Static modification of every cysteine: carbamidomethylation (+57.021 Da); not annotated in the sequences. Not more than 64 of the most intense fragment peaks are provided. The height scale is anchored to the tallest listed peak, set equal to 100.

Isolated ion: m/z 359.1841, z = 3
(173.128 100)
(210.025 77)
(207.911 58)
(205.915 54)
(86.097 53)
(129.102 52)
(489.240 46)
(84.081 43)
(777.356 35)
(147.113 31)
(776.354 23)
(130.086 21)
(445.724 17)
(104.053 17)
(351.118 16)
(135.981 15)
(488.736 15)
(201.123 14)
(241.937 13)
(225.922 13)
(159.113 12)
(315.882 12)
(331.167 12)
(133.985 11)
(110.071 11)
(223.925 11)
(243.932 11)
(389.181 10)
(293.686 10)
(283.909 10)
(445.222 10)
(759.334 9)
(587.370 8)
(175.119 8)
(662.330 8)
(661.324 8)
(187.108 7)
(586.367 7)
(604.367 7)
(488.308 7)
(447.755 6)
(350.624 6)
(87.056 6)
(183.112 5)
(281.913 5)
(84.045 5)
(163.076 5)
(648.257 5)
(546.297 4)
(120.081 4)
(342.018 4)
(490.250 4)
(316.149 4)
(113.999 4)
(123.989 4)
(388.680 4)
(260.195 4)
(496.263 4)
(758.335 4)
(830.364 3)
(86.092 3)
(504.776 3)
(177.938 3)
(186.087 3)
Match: VSIDDRNEK
Estimated probability: 99%
Mass error: -0.1 ppm
Bonds covered: 6 of 8
From protein: Threonine--tRNA ligase (thrS, P67584)
Taxon: Staphylococcus aureus
Neutral mass: 1074.530 Da
Annotated peaks:
m/z 147.11: y1 +K
m/z 546.30: y4 +RNE
m/z 661.32: y5 +D
m/z 331.17: y5^2+
m/z 776.35: y6 +D
m/z 388.68: y6^2+
m/z 445.22: y7^2+ +I
m/z 488.74: y8^2+ +S
m/z 187.11: b2 +VS
m/z 129.10: y1-H2O
m/z 130.09: y1-NH3
m/z 759.33: y6-NH3
m/z 159.11: a2
m/z 316.15: internal SID
m/z 84.05: Imm-E-H2O
m/z 84.08: Imm-K-NH3
m/z 86.10: Imm-L/I
m/z 87.06: Imm-N

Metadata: Origin (species): Staphylococcus aureus. Sample conditions: material: cytoplasmic proteins; method: label-free nanoLC-MS/MS. Enzymatic digestion was performed using trypsin.